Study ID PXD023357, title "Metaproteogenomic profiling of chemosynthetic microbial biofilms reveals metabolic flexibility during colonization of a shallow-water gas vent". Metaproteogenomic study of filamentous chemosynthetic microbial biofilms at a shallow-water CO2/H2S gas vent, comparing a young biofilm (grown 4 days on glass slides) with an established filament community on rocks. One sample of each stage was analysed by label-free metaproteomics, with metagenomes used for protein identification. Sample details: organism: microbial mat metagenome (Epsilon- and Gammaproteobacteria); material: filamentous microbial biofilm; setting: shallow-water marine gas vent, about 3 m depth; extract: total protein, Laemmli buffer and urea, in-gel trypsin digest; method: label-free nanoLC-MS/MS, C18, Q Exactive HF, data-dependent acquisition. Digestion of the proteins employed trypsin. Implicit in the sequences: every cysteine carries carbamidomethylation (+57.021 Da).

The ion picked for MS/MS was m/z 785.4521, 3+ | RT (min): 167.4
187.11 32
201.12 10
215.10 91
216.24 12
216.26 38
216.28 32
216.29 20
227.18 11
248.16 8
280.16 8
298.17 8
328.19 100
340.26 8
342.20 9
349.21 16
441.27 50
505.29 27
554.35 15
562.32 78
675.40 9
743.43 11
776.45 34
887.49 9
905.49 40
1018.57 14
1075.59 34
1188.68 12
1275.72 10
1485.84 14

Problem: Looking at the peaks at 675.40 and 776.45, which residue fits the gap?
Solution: Gap: 101.05 | Match: threonine (T) | Residue mass: 101.05

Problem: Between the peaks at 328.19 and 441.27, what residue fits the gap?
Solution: Here the gap is 113.08, a match for leucine or isoleucine (L/I) with its residue mass of 113.08.

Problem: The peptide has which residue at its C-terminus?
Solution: It is lysine (K).

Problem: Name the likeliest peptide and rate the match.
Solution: DVLLLDVTPLSLGIETLGGVTTK
Confidence: 99%
Competing matches: nothing close

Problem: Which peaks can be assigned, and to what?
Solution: 187.11 (a2), 201.12 (internal-VT), 215.10 (b2), 227.18 (internal-LL), 248.16 (y2), 280.16 (internal-VTP-H2O), 298.17 (internal-VTP), 328.19 (b3), 340.26 (internal-LLL), 342.20 (internal-LLD), 349.21 (y3), 441.27 (b4), 505.29 (y5), 554.35 (b5), 562.32 (y6), 675.40 (y7), 743.43 (y15^2), 776.45 (y8), 887.49 (y9-H2O), 905.49 (y9), 1018.57 (y10), 1075.59 (y11), 1188.68 (y12), 1275.72 (y13), 1485.84 (y15)